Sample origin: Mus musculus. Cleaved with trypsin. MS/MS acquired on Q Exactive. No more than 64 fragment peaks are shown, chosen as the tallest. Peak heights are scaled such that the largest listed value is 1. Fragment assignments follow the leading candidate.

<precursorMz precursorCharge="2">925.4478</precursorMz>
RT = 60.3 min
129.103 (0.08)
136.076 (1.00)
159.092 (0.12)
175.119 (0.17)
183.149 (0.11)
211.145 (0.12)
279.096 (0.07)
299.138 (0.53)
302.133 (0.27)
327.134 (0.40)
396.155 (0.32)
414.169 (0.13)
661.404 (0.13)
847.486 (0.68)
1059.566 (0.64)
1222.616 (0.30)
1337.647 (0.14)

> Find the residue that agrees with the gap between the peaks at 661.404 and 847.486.
The observed gap, 186.082, agrees with the residue mass of tryptophan (W), 186.079.

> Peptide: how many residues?
14 residues.

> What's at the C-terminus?
It is arginine (R).

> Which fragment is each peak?
y(1) (175.119), y(5) (661.404), y(6) (847.486), y(8) (1059.566), y(9) (1222.616), y(10) (1337.647), b(2) (327.134), b(3) (414.169), b(3)-H2O (396.155), a(2) (299.138), internal-PI-CO (183.149), internal-PI (211.145), internal-DY (279.096), internal-SVD (302.133), immonium Y (136.076), immonium W (159.092)

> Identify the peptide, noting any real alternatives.
* YYSVDYPDWPIYLR 99%